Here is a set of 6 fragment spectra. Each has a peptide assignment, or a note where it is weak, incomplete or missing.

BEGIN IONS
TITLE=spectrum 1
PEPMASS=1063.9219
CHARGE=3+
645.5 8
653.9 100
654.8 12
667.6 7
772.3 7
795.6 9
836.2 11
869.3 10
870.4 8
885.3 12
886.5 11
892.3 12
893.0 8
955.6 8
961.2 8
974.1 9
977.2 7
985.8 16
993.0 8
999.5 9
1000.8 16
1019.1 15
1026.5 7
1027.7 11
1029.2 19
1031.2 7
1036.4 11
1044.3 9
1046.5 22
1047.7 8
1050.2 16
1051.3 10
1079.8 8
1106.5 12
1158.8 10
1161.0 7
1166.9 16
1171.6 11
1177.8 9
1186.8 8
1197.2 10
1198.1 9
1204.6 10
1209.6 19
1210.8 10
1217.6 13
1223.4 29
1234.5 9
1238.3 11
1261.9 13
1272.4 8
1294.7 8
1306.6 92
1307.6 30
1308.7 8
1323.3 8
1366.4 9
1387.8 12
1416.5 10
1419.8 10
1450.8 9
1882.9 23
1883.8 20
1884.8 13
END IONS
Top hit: GKVVAVIGAVVDVQ[+0.9840]FDGDLPPILNALEVANR (0.50); alternatively GKVVAVIGAVVDVQFDGDLPPILNALEVANR with an M+1 precursor (0.25)
Measured neutral mass: 3188.744 Da
Ions assigned for the leading candidate: y12^2+ = 653.9; b7 = 667.6; y7 = 772.3; y8-17 = 869.3; y9 = 999.5; y11 or b24^2+ = 1209.6; y24^2+ = 1261.9; y12 = 1306.6; y12 isotope = 1307.6; b27^2+ = 1366.4; y13 = 1419.8

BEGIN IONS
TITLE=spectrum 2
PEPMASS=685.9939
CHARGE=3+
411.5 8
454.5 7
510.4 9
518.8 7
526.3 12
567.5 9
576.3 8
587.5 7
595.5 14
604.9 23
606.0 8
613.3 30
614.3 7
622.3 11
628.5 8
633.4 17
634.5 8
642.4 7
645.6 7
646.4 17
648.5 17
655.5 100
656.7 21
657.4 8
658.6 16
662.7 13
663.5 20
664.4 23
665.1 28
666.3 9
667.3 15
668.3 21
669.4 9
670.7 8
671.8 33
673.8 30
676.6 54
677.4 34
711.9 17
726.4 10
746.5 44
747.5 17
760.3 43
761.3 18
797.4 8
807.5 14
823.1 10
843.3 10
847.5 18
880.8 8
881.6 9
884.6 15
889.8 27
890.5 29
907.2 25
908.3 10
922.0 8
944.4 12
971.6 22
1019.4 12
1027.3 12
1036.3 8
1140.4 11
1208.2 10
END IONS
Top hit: IYKDLITGDEM[+15.9949]FSDTYK with an M+1 precursor (0.99)
Modified residues: oxidation on M11
Chemical formula: C92H139N19O32S
Bond coverage: 11 of 16
From protein: Translationally-controlled tumor protein homolog (BEMITA_LOCUS11812, A0A9P0F8A6)
Measured neutral mass: 2054.960 Da (M+1 peak)
Ions assigned: b9^2+ = 510.4; y8^2+ = 518.8; y4 = 526.3; y9^2+ = 576.3; y10^2+ = 604.9; y5 = 613.3; y5 isotope = 614.3; b5 = 633.4; b5 isotope = 634.5; b11^2+ = 648.5; y11^2+ = 655.5; y12^2+ = 711.9; b6 = 746.5; b6 isotope = 747.5; y6 = 760.3; y6 isotope = 761.3; b14^2+ = 823.1; b7 = 847.5; y15-18^2+ = 880.8; y15^2+ = 889.8; y16^2+ = 971.6

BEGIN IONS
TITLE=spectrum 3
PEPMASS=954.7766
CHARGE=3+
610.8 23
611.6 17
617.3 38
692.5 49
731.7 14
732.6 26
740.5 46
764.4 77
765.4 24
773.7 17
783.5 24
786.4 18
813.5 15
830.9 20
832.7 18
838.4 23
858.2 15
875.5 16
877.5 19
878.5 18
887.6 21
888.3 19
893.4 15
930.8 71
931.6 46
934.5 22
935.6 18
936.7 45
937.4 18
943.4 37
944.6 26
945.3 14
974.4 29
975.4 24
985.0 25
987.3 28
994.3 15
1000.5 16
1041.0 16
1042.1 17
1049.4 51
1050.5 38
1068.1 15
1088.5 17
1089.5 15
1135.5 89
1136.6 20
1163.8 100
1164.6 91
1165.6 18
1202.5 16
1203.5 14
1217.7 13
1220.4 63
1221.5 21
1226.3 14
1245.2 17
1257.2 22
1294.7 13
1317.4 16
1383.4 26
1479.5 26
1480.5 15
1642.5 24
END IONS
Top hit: LVQANSDFVNNNYYGNN[+0.9840]GIFNEVQK (0.45); alternatively LVQANSDFVNNNYYGNN[+0.9840]GLFNEVQK (0.45)
The sequence fits with Ile and with Leu.
Measured neutral mass: 2861.308 Da
Ions assigned for the leading candidate: y11^2+ = 610.8; y5 = 617.3; y12^2+ = 692.5; b13^2+ = 740.5; y6 = 764.4; y6 isotope = 765.4; y13^2+ = 773.7; y14^2+ = 830.9; b8-17 = 858.2; b8 = 875.5; y7 = 877.5; y8 = 934.5; y16^2+ = 945.3; b9 = 974.4; y17^2+ = 994.3; b19-18^2+ = 1041.0; y9 = 1049.4; y9 isotope = 1050.5; y18^2+ = 1068.1; b10 = 1088.5; b10 isotope = 1089.5; b11 = 1202.5; b11 isotope = 1203.5; y11 = 1220.4; y11 isotope = 1221.5; y21^2+ = 1226.3; b22^2+ = 1245.2; b23^2+ = 1294.7; y12 = 1383.4; b13 = 1479.5; b13 isotope = 1480.5; b14 = 1642.5

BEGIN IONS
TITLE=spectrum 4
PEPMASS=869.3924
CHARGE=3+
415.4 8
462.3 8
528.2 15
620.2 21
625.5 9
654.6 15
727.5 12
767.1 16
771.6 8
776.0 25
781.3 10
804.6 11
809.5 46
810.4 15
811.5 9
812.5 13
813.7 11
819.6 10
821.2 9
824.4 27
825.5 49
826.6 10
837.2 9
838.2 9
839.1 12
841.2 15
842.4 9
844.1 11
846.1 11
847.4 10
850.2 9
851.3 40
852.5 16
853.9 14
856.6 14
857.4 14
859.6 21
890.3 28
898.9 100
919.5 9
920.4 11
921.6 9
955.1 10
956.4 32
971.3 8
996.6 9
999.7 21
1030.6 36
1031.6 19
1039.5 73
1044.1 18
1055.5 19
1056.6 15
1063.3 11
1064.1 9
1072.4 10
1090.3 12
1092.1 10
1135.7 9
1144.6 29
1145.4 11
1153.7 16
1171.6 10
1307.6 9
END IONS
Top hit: LWDIPAIFVC[+45.9877]ENNGYGM[+15.9949]GTSAER with an M+1 precursor (0.99)
Modified residues: methylthio (MMTS) blocking on C10 and oxidation on M17
Chemical formula: C113H169N29O36S3
Bond coverage: 8 of 22
From protein: Pyruvate dehydrogenase E1 component subunit alpha (BEMITA_LOCUS9060, A0A7S5LJX1)
Measured neutral mass: 2605.155 Da (M+1 peak)
Ions assigned: y4 = 462.3; b4 = 528.2; y6 = 620.2; y14^2+ = 776.0; b13^2+ or a7 = 781.3; b7 = 809.5; b7 isotope = 810.4; y8 = 824.4; y15^2+ = 825.5; y16^2+ = 898.9; b8 = 956.4; y19-18^2+ = 1030.6; y19^2+ = 1039.5; b9 = 1055.5; b9 isotope = 1056.6; b19^2+ = 1072.4; y21^2+ = 1153.7

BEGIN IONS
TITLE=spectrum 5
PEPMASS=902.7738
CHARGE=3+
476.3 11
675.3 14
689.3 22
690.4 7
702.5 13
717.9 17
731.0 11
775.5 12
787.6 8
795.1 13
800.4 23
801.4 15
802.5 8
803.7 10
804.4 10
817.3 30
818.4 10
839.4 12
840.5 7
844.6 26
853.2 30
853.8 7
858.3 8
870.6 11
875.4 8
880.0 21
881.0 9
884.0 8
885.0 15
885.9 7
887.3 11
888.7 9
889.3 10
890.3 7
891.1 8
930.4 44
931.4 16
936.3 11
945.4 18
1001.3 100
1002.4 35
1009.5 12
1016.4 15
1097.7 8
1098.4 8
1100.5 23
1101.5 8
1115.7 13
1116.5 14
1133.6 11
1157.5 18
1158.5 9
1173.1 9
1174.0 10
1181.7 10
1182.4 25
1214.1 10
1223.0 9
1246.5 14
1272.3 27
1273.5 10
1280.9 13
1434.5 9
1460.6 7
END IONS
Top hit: SKQPAYTNQDLGMN[+0.9840]GVAIQNVDVDK (0.90)
Modified residues: deamidation on N14
Chemical formula: C114H184N32O42S
Error: +1.1 ppm
Bond coverage: 15 of 24
Measured neutral mass: 2705.300 Da
Ions assigned: y4 = 476.3; b6 = 675.3; y6 = 689.3; y6 isotope = 690.4; y13^2+ = 702.5; b13^2+ = 717.9; y14^2+ = 731.0; b14^2+ = 775.5; y15^2+ = 787.6; b15^2+ = 803.7; y7 = 817.3; y7 isotope = 818.4; b16^2+ = 853.2; b17-18^2+ = 880.0; b17^2+ = 889.3; y8 = 930.4; y8 isotope = 931.4; b18^2+ = 945.4; y9 = 1001.3; y9 isotope = 1002.4; b19^2+ = 1009.5; y19^2+ = 1016.4; y20^2+ = 1098.4; y10 = 1100.5; y10 isotope = 1101.5; b10-17 or b21^2+ = 1116.5; y21^2+ or b10 = 1133.6; y11 = 1157.5; y11 isotope = 1158.5; b23-18^2+ = 1214.1; b23^2+ = 1223.0; b11 = 1246.5; b24^2+ = 1280.9; b13 = 1434.5; y14 = 1460.6

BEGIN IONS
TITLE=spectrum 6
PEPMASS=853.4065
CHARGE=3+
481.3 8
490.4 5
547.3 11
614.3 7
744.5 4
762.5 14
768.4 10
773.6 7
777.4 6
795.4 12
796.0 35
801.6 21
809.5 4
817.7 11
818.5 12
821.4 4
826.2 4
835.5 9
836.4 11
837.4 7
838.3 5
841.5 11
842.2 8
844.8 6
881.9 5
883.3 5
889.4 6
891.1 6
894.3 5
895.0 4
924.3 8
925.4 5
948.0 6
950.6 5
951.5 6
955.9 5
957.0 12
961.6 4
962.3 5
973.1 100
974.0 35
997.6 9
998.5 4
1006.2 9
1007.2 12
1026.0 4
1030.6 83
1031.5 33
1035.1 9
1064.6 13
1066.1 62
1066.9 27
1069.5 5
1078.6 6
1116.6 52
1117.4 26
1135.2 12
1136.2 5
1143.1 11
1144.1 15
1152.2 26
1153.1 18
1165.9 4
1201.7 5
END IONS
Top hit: GVVATADPAAAFNGVEAAFMVGSMPR + a sodium ion in place of a proton (+21.982 Da) (site open) (0.90)
From protein: Malate dehydrogenase (BEMITA_LOCUS5247, A0A7S5HG12)
Measured neutral mass: 2557.198 Da
Ions assigned: b6-18 = 481.3; y4 = 490.4; y5 = 547.3; b7 = 614.3; y14^2+ = 744.5; y7 = 777.4; y15^2+ or b18^2+ = 817.7; b10-18 = 835.5; b20^2+ = 957.0; y19^2+ = 973.1; b21-18^2+ = 997.6; y20^2+ = 1030.6; b22^2+ = 1035.1; y21^2+ = 1066.1; b23^2+ = 1078.6; y22^2+ = 1116.6; b24-18^2+ = 1135.2; y23-18^2+ = 1143.1; b24^2+ = 1144.1; y23^2+ = 1152.2; y24^2+ = 1201.7

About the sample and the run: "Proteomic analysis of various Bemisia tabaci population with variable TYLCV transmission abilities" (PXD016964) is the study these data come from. Taxon: Bemisia tabaci. Experimental condition: material: whole adult insects; medium: cotton seedlings. Protease: trypsin. Run on LTQ Orbitrap Velos. The fragment scans are low resolution (about ±0.5 m/z).